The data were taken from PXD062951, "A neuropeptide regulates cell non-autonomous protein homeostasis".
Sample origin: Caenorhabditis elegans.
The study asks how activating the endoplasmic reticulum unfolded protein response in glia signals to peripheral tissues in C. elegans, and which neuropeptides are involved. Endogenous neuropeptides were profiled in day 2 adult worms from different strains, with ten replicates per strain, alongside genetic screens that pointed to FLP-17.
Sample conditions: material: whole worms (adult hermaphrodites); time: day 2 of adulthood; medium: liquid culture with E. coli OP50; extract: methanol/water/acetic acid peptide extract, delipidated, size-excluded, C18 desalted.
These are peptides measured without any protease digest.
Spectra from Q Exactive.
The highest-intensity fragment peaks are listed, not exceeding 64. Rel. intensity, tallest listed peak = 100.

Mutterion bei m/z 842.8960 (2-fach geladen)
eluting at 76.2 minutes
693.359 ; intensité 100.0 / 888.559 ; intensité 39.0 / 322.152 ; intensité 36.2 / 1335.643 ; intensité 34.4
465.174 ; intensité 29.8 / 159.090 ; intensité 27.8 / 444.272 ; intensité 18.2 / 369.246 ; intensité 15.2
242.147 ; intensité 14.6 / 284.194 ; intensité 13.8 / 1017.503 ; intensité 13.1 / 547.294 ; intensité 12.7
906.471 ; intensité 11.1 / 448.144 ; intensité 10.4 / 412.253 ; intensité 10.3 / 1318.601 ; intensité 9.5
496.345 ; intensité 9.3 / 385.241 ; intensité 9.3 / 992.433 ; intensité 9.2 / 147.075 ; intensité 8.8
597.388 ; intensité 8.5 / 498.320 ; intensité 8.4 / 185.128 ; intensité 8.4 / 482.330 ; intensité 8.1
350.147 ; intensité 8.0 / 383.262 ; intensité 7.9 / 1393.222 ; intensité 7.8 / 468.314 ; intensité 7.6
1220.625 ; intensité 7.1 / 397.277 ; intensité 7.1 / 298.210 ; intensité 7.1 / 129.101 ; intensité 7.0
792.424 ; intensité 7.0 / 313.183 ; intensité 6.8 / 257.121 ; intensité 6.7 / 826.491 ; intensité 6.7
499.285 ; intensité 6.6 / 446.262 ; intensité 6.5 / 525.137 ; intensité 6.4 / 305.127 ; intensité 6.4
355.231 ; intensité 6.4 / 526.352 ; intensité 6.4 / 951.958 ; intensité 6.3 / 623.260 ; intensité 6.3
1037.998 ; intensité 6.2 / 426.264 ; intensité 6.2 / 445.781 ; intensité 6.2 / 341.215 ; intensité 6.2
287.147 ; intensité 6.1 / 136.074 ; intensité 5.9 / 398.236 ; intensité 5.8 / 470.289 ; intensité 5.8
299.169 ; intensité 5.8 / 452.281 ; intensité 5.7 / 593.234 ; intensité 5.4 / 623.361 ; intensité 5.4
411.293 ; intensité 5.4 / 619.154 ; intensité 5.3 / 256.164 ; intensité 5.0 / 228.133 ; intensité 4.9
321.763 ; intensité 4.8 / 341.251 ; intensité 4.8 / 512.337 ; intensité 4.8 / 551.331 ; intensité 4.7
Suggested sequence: WYDWQNVPHALQQ
Match confidence: firm, 99%
Formula: C79H105N21O21; Precursor mass error: -1.2 ppm; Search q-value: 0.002; From protein: Secreted protein (nlp-70, Q4R173); Taxon: Caenorhabditis elegans
Interpreted peaks:
  136.074 Imm-Y
  147.075 y1
  159.090 Imm-W
  185.128 AL internal
  242.147 LQ internal
  257.121 y2-18
  313.183 ALQ internal
  322.152 a2
  350.147 b2
  465.174 b3
  547.294 PHALQ internal
  593.234 YDWQ internal
  693.359 y6
  792.424 y7
  906.471 y8
  992.433 b7
  1017.503 y9-17
  1220.625 y10
  1318.601 y11-17
  1335.643 y11